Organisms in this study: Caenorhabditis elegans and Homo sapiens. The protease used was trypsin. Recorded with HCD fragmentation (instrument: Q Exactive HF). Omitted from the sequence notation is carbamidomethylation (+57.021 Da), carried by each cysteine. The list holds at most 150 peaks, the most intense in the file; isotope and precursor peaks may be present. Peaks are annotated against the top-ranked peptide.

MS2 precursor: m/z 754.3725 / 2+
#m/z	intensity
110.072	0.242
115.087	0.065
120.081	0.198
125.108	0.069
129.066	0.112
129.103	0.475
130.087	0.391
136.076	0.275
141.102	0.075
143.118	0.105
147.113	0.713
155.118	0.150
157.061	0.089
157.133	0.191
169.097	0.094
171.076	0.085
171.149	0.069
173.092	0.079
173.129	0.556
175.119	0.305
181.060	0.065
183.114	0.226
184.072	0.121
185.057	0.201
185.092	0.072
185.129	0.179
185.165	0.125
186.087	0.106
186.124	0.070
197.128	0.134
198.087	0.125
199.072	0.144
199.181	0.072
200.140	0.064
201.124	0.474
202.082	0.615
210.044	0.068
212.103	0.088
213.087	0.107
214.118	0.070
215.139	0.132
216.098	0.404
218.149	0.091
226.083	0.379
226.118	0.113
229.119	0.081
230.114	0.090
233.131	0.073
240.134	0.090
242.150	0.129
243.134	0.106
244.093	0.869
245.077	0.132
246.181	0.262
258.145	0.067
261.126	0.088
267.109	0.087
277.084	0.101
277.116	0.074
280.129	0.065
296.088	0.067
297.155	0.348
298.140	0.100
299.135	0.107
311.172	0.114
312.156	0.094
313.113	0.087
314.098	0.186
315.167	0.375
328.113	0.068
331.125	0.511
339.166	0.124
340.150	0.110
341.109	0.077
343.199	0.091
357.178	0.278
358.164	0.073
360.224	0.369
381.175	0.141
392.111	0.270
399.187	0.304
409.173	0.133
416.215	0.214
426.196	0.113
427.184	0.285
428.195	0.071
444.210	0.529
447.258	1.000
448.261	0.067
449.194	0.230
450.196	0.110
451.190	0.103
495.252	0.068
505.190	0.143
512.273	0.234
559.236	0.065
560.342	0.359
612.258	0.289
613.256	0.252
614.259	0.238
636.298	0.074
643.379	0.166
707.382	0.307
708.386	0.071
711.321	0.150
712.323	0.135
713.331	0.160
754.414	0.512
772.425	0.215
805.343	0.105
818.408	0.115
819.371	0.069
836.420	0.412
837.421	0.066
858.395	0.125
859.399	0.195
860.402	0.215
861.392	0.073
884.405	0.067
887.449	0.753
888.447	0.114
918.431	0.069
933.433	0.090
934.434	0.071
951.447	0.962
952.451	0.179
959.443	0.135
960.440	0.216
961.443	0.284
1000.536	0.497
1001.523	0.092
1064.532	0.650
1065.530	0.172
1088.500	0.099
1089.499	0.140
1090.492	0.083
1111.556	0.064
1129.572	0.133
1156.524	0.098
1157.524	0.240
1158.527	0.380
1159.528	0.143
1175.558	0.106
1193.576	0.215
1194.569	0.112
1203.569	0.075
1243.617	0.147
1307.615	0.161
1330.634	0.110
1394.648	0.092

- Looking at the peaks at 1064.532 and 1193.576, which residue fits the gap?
  For a gap of 129.044, the match is glutamate (E), with residue mass 129.043.

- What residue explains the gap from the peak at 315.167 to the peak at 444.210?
  The spacing of 129.043 matches glutamate (E), whose residue mass is 129.043.

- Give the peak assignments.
  147.113 is y1, 246.181 is y2, 360.224 is y3, 447.258 is y4, 560.342 is y5, 707.382 is y6, 836.420 is y7, 951.447 is y8, 1064.532 is y9, 1193.576 is y10, 1307.615 is y11, 1394.648 is y12, 201.124 is b2, 315.167 is b3, 444.210 is b4, 129.103 is y1-H2O, 130.087 is y1-NH3, 343.199 is y3-NH3, 643.379 is y6-CH4SO, 772.425 is y7-CH4SO, 818.408 is y7-H2O, 887.449 is y8-CH4SO, 933.433 is y8-H2O, 1000.536 is y9-CH4SO, 1129.572 is y10-CH4SO, 1175.558 is y10-H2O, 1243.617 is y11-CH4SO, 183.114 is b2-H2O, 297.155 is b3-H2O, 298.140 is b3-NH3, 426.196 is b4-H2O, 427.184 is b4-NH3, 884.405 is b8-CH4SO, 173.129 is a2, 416.215 is a4, 313.113 is internal SNE-H2O, 331.125 is internal SNE, 339.166 is internal NEL-H2O, 340.150 is internal ELD-H2O, 357.178 is internal NEL, 358.164 is internal ELD, 392.111 is internal DEM[Oxidation], 448.261 is y4 iso1, 708.386 is y6 iso1, 837.421 is y7 iso1, 888.447 is y8-CH4SO iso1, 934.434 is y8-H2O iso1, 952.451 is y8 iso1, 1065.530 is y9 iso1

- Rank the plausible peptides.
  1. LSNELDEM[Oxidation]ISNVK 99%

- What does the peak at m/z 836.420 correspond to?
  m/z: 836.420 | Ion: y7 | Description: the last 7 residues (EMISNVK), charge 1+

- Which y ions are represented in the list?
  y1, y2, y3, y4, y5, y6, y7, y8, y9, y10, y11 and y12.

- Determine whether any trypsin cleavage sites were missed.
  Missed cleavages: none.